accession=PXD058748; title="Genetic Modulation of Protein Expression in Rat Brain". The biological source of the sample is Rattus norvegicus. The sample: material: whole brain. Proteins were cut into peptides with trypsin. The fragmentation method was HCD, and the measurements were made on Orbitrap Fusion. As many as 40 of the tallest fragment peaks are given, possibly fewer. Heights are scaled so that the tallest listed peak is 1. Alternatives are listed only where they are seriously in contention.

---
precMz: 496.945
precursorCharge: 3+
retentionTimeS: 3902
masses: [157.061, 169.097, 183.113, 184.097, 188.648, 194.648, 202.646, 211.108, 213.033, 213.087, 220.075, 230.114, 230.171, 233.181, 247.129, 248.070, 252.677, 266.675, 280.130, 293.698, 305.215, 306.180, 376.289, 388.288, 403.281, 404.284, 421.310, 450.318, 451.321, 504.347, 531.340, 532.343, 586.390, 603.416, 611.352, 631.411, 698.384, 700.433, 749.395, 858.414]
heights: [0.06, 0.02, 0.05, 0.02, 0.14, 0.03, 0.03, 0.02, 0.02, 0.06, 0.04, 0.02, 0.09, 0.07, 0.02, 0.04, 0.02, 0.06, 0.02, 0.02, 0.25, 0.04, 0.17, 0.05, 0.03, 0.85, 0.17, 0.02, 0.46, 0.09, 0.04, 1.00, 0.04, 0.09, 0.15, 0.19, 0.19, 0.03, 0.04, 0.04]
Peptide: (tmtpro)-VQVC(cam)SC(cam)K(tmtpro) [almost certain, 99%]
PTMs: a TMTpro tag on the N-terminus, carbamidomethylation on C4, carbamidomethylation on C6 and a TMTpro tag on K7
Chemical formula: C50[13C]14H111N13[15N]4O18S2
Share of listed intensity explained: 75%
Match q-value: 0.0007
From protein: Cadherin-13 (Cdh13, F1M7X3)
Protein positions: 707-713
Neutral mass: 1487.813 Da
Order not shown by the fragments: none
Peak identities:
b2: 532.343
b1: 404.284
y1: 451.321
whole tag: 305.215
b3: 631.411
y3: 698.384
a1: 376.289
y2: 611.352
a2: 504.347
a3: 603.416
int C(cam)S-CO: 220.075
y4: 858.414
y2++: 306.180
int C(cam)S: 248.070